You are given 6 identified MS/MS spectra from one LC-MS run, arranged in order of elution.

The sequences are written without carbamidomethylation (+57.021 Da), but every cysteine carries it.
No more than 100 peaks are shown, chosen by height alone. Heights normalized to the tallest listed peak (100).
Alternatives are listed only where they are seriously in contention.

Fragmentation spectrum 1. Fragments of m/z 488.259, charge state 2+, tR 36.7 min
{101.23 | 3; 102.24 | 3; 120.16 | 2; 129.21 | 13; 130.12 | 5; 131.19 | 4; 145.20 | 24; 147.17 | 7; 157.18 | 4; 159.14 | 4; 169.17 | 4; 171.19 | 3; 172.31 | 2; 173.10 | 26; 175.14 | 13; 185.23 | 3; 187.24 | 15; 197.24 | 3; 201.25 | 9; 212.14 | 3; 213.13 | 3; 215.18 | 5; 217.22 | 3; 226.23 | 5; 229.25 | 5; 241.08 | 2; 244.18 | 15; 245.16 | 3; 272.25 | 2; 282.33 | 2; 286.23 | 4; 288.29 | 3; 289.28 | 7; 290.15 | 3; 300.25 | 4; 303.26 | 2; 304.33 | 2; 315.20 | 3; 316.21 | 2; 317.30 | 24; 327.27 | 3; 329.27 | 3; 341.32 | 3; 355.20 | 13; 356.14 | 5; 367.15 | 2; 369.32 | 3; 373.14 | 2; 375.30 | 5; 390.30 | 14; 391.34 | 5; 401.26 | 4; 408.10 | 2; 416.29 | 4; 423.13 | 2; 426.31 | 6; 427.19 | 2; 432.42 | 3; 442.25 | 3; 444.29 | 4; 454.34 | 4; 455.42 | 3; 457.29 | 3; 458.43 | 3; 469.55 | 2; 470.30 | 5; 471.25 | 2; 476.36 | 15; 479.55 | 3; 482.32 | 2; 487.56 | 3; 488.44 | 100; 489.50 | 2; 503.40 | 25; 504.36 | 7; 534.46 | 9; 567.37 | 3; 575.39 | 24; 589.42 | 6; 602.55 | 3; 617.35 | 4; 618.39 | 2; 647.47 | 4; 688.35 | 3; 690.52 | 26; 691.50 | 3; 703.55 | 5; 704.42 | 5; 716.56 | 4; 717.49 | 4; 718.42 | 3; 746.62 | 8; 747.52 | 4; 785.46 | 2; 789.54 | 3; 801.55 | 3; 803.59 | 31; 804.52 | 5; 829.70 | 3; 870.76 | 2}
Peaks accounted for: 145.20 -> a2; 157.18 -> y1-18; 173.10 -> b2; 175.14 -> y1; 286.23 -> b3; 375.30 -> y3; 401.26 -> b4; 476.36 -> y4; 479.55 -> prec-18^2+; 482.32 -> b5-18; 575.39 -> y5; 690.52 -> y6; 691.50 -> y6 13C; 785.46 -> y7-18; 801.55 -> b8; 803.59 -> y7; 804.52 -> y7 13C
Leading candidate: TALDVTAER (prob. 0.99)
Chemical formula: C40H70N12O16
Backbone bonds with an ion: 6 of 8

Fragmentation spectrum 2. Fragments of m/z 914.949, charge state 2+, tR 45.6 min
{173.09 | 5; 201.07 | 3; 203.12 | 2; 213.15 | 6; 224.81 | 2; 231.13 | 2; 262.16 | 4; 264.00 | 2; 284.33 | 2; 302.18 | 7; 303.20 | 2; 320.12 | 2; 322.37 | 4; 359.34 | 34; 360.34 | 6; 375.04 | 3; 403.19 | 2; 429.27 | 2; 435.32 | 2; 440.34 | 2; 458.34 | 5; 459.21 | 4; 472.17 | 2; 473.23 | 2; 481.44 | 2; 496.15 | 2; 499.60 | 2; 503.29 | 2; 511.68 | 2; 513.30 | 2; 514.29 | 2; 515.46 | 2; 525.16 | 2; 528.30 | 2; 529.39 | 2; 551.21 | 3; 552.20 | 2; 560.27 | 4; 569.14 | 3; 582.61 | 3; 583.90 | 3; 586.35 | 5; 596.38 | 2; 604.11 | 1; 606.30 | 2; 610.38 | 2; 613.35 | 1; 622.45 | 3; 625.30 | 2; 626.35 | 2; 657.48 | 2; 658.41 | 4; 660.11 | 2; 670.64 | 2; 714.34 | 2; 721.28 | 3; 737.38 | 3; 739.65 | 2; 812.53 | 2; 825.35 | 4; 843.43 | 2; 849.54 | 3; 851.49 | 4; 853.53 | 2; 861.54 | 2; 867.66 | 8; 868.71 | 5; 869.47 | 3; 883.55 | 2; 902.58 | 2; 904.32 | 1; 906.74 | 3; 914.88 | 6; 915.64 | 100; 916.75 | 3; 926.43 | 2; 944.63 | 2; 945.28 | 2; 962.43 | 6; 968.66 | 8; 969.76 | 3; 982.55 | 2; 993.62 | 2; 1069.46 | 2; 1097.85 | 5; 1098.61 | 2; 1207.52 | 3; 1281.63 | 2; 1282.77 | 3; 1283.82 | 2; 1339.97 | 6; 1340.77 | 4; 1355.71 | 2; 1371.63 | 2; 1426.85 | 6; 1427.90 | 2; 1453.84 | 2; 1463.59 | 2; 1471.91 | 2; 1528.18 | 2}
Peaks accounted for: 173.09 -> b2; 262.16 -> y2; 284.33 -> b3-18; 302.18 -> b3; 359.34 -> y3; 360.34 -> y3 13C; 403.19 -> b4; 440.34 -> y4-18; 458.34 -> y4; 472.17 -> b5-18; 657.48 -> y7; 843.43 -> b9-18; 849.54 -> y9-18; 861.54 -> b9; 867.66 -> y9; 868.71 -> y9 13C; 944.63 -> b10-18; 962.43 -> b10; 968.66 -> y10; 969.76 -> y10 13C; 1097.85 -> y11; 1282.77 -> y13; 1283.82 -> y13 13C; 1339.97 -> y14; 1371.63 -> b15; 1426.85 -> y15; 1427.90 -> y15 13C; 1453.84 -> b16-17
Leading candidate: TAETSGGQETPIAGAVPDK (prob. 0.99)
Chemical formula: C76H125N21O31
Backbone bonds with an ion: 12 of 18

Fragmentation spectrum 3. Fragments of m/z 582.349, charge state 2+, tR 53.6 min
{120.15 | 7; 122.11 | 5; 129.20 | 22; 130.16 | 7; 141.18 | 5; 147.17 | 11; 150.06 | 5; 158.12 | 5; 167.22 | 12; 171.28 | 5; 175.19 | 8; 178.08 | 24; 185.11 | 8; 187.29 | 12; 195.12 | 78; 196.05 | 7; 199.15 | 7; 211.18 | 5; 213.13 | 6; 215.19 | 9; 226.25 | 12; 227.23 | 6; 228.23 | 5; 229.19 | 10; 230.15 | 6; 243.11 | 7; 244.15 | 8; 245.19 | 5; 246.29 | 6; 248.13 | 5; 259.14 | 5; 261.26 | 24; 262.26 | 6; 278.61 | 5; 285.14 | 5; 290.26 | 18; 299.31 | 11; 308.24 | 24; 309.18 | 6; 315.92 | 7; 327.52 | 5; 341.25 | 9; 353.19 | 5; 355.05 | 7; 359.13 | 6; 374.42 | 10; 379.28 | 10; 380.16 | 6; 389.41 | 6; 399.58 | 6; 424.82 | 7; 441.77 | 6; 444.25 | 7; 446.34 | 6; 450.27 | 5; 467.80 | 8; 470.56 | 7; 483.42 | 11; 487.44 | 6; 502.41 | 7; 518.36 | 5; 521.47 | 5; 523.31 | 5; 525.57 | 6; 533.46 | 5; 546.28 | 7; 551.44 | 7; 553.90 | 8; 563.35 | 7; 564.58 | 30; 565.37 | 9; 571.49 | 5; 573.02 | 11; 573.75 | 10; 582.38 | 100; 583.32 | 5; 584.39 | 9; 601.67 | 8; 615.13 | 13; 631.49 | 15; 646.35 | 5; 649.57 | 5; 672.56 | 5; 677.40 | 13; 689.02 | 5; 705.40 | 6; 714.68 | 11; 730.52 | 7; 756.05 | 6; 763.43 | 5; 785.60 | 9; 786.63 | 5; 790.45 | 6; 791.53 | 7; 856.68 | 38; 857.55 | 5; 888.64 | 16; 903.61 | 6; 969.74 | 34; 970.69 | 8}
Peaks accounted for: 129.20 -> y1-18; 147.17 -> y1; 167.22 -> a2; 195.12 -> b2; 244.15 -> y2-17; 261.26 -> y2; 290.26 -> b3-18; 308.24 -> b3; 374.42 -> y3; 379.28 -> b4; 450.27 -> b5; 487.44 -> y4; 553.90 -> y10^2+; 563.35 -> b6; 584.39 -> y5-17; 677.40 -> b7; 785.60 -> y7; 786.63 -> y7 13C; 790.45 -> b8; 856.68 -> y8; 857.55 -> y8 13C; 903.61 -> b9; 969.74 -> y9; 970.69 -> y9 13C
Leading candidate: GHLAAINLINK (prob. 0.99)
Chemical formula: C52H90N16O14
Backbone bonds with an ion: 10 of 10

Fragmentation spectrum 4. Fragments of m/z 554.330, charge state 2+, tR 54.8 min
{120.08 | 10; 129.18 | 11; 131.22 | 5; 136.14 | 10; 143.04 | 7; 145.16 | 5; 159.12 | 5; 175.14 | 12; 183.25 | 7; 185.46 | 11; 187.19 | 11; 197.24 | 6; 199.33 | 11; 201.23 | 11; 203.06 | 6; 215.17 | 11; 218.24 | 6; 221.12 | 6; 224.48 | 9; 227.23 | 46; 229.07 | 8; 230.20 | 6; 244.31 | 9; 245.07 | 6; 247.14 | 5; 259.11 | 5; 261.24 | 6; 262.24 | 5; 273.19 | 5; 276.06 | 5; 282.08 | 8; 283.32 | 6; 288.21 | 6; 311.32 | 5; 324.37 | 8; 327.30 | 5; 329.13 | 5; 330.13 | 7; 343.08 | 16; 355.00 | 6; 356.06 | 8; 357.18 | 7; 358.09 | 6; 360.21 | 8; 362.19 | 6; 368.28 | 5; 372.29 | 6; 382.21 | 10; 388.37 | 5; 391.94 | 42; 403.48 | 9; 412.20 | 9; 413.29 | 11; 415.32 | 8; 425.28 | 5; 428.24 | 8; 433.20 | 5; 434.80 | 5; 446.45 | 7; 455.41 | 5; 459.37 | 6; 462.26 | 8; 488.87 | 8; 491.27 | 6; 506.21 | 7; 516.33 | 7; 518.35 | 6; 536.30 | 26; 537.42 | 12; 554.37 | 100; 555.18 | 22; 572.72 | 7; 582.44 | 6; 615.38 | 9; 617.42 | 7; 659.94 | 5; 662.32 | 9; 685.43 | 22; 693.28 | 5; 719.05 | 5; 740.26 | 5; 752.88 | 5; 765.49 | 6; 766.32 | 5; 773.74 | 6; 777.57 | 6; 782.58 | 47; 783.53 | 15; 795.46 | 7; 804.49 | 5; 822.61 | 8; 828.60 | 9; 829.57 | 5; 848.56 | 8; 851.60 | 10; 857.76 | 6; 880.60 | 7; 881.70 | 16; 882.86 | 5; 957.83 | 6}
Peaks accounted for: 175.14 -> y1; 199.33 -> a2; 215.17 -> y2-17; 227.23 -> b2; 360.21 -> y3; 391.94 -> y7^2+; 459.37 -> y4; 685.43 -> y6; 782.58 -> y7; 783.53 -> y7 13C; 881.70 -> y8; 882.86 -> y8 13C
Leading candidate: ILVPPEVQGR (prob. 0.99)
Chemical formula: C50H86N14O14
Backbone bonds with an ion: 6 of 9

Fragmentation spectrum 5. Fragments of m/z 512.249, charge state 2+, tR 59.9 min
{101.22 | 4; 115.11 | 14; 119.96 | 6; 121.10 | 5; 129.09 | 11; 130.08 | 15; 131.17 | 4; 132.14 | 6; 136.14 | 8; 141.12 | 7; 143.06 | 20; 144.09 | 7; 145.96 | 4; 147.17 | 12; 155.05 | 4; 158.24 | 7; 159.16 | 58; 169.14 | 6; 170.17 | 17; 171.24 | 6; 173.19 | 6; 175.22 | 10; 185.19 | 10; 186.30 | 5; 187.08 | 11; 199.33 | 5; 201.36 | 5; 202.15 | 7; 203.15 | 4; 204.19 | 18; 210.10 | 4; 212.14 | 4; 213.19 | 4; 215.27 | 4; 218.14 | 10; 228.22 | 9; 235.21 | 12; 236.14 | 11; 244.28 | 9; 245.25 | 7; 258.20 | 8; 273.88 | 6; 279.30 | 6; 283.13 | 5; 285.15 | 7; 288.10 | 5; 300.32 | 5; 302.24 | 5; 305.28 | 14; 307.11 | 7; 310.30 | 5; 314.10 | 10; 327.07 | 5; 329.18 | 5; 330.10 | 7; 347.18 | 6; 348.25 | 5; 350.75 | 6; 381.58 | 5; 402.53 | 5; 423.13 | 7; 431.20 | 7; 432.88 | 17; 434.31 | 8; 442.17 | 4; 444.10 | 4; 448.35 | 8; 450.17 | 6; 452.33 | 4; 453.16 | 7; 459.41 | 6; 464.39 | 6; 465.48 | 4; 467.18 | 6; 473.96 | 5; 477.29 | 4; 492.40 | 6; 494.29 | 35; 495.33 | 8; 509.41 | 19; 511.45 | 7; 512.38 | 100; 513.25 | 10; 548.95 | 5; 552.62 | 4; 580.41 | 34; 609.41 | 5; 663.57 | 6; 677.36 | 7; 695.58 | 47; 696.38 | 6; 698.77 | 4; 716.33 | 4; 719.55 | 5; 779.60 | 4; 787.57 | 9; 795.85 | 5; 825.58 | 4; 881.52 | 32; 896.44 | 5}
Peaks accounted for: 115.11 -> a2; 143.06 -> b2; 147.17 -> y1; 159.16 -> Imm-W; 204.19 -> y2; 305.28 -> y3; 329.18 -> b3; 434.31 -> y4-18; 452.33 -> y4; 509.41 -> y5; 580.41 -> y6; 695.58 -> y7; 719.55 -> b7; 881.52 -> y8
Leading candidate: AAWDAGFTGK (prob. 0.99)
Chemical formula: C47H66N12O14
Backbone bonds with an ion: 8 of 9

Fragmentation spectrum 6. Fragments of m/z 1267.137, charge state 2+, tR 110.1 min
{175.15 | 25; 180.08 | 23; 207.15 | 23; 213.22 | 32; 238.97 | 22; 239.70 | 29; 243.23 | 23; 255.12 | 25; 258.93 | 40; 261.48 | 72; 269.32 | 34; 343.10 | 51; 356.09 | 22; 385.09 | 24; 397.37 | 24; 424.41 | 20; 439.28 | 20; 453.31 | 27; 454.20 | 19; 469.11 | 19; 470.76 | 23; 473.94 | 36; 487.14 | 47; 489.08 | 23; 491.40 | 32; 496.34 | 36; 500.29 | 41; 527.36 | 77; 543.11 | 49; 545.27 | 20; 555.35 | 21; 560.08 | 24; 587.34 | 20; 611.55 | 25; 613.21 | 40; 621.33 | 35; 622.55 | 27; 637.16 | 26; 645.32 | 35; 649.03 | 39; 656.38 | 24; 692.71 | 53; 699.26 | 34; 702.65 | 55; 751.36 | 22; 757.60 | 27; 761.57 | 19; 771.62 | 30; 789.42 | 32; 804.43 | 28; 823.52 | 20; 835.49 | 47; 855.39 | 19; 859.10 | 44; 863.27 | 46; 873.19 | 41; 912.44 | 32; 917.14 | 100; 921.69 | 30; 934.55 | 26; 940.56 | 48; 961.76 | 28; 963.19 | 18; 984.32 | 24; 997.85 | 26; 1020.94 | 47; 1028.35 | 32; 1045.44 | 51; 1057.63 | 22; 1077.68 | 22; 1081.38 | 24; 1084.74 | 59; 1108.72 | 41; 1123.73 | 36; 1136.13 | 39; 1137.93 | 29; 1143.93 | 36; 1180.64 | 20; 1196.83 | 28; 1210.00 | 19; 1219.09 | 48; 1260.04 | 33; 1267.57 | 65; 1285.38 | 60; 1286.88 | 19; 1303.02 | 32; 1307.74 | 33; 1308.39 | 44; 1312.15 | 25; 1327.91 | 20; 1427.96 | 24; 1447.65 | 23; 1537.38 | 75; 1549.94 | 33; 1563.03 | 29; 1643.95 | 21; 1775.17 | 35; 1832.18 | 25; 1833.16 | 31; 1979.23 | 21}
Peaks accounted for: 175.15 -> y1; 424.41 -> b4-18; 555.35 -> b5; 692.71 -> y6; 702.65 -> b6; 921.69 -> y9; 1020.94 -> y10; 1210.00 -> b12-18; 1549.94 -> y16; 1775.17 -> y18; 1832.18 -> y19; 1833.16 -> y19 13C; 1979.23 -> y20
Leading candidate: VVDQLFGPQGSVAQSVGGDAADFLR (prob. 0.90)
Chemical formula: C111H173N31O37
Backbone bonds with an ion: 8 of 24

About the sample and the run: Digestion of the proteins employed trypsin. Fragmentation mode: HCD. Expect fragment mass errors of up to 0.5 m/z.